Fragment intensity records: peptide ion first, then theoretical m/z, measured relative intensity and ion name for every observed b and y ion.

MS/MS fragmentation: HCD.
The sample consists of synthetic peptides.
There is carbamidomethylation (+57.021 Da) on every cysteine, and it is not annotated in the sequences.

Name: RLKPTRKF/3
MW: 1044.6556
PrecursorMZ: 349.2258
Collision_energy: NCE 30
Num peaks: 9
166.086 19 y1
248.174 16 b4(2+)
270.192 82 b2
324.695 61 y5(2+)
376.748 21 b6(2+)
398.287 97 b3
440.796 30 b7(2+)
551.330 67 y4
648.383 100 y5

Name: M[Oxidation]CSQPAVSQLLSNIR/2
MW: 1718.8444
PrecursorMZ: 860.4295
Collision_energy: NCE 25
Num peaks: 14
288.203 5 y2
308.073 25 b2
395.105 9 b3
402.246 5 y3
489.278 13 y4
523.164 27 b4
602.362 7 y5
790.322 13 b7
930.537 29 y8
1029.605 9 y9
1100.642 8 y10
1197.695 100 y11
1325.754 11 y12
1412.786 11 y13

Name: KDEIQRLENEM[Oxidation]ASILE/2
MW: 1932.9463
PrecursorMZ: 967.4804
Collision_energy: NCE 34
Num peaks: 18
148.060 43 y1
244.129 27 b2
261.145 96 y2
373.172 20 b3
486.256 13 b4
563.796 13 b9(2+)
614.314 29 b5
628.318 66 b10(2+)
701.835 69 b11(2+)
737.354 60 b12(2+)
770.416 37 b6
780.870 100 b13(2+)
837.412 24 b14(2+)
883.500 20 b7
893.954 17 b15(2+)
1012.542 61 b8
1126.585 21 b9
1255.628 34 b10

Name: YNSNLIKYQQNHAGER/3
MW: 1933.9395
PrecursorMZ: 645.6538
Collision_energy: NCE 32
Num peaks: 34
175.119 32 y1
181.095 7 y3(2+)
278.114 80 b2
285.143 13 y5(2+)
304.162 4 y2
342.165 5 y6(2+)
361.183 32 y3
365.146 15 b3
406.194 4 y7(2+)
432.220 55 y4
470.223 7 y8(2+)
479.188 6 b4
551.755 52 y9(2+)
569.279 39 y5
592.273 15 b5
615.802 100 y10(2+)
672.344 91 y11(2+)
683.322 39 y6
705.357 2 b6
728.886 40 y12(2+)
752.371 3 b12(2+)
785.908 31 y13(2+)
811.381 36 y7
829.424 88 y14(2+)
833.452 3 b7
880.921 2 b15(2+)
886.445 42 y15(2+)
939.439 41 y8
996.515 3 b8
1102.502 68 y9
1230.597 40 y10
1343.682 8 y11
1366.675 3 b11
1456.766 2 y12

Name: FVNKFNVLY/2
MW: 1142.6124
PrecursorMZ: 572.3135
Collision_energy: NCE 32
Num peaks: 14
182.081 60 y1
247.144 21 b2
295.165 34 y2
361.187 19 b3
375.700 11 b6(2+)
425.235 5 b7(2+)
489.282 16 b4
636.350 13 b5
750.393 64 b6
783.440 4 y6
849.462 100 b7
897.483 21 y7
962.546 10 b8
996.551 3 y8

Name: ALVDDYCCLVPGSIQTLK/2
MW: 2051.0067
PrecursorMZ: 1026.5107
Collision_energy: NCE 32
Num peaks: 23
147.113 3 y1
185.128 9 b2
260.197 2 y2
284.197 2 b3
361.245 4 y3
399.224 1 b4
489.303 5 y4
514.251 3 b5
602.387 2 y5
677.314 2 b6
689.419 2 y6
746.441 3 y7
837.345 2 b7
843.493 100 y8
942.562 16 y9
997.375 3 b8
1055.646 5 y10
1110.459 4 b9
1209.528 1 b10
1215.677 8 y11
1375.707 7 y12
1538.771 3 y13
1768.824 3 y15

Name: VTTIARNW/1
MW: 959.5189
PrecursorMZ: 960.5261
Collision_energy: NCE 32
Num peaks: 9
201.123 12 b2
302.171 22 b3
319.140 36 y2
415.255 22 b4
475.241 24 y3
486.292 15 b5
546.278 13 y4
642.393 100 b6
756.436 66 b7

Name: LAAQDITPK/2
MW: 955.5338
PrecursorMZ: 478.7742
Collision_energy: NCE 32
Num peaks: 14
147.113 8 y1
185.128 78 b2
244.166 66 y2
256.166 7 b3
345.213 32 y3
351.195 4 y6(2+)
386.714 4 y7(2+)
422.232 2 y8(2+)
458.297 15 y4
499.251 5 b5
573.324 35 y5
701.383 27 y6
772.420 100 y7
843.457 59 y8